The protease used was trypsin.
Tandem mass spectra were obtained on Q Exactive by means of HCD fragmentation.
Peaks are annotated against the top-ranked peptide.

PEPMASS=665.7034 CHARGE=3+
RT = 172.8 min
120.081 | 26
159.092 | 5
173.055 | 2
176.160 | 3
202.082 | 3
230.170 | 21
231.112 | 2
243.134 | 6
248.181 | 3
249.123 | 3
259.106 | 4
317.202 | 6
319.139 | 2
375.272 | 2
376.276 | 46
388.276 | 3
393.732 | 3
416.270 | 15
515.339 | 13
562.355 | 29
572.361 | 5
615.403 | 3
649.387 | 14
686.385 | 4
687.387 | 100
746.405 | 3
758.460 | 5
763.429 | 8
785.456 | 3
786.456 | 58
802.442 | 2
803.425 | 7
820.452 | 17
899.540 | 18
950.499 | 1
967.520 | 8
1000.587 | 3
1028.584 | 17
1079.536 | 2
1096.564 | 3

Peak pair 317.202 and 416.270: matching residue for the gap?
The gap comes to 99.068. The residue that fits is valine (V), residue mass 99.068.

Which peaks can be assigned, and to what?
120.081: F immonium | 159.092: W immonium | 173.055: int(GD) | 202.082: int(NS) | 230.170: intact tag | 243.134: int(LE) | 259.106: int(GNS) | 317.202: b1 | 319.139: int(FGN) | 376.276: y1 | 388.276: a2 | 416.270: b2 | 515.339: b3 | 562.355: y2 | 572.361: b4 | 649.387: y3 | 687.387: b5 | 746.405: y4-NH3 | 758.460: a6 | 763.429: y4 | 786.456: b6 | 802.442: y5-H2O | 803.425: y5-NH3 | 820.452: y5 | 899.540: b7 | 950.499: y6-NH3 | 967.520: y6 | 1000.587: a8 | 1028.584: b8 | 1079.536: y7-NH3 | 1096.564: y7

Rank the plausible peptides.
[+229.1629]-SVVGDVLEFGNSWK[+229.1629]
Confidence in the match: almost certain, 99%

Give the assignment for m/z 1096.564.
m/z 1096.564 represents y7, namely the last 7 residues (EFGNSWK), charge 1+.

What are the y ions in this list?
y1, y2, y3, y4, y5, y6 and y7.

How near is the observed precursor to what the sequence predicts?
The m/z calculates to 665.7032, so the error is +0.2 ppm.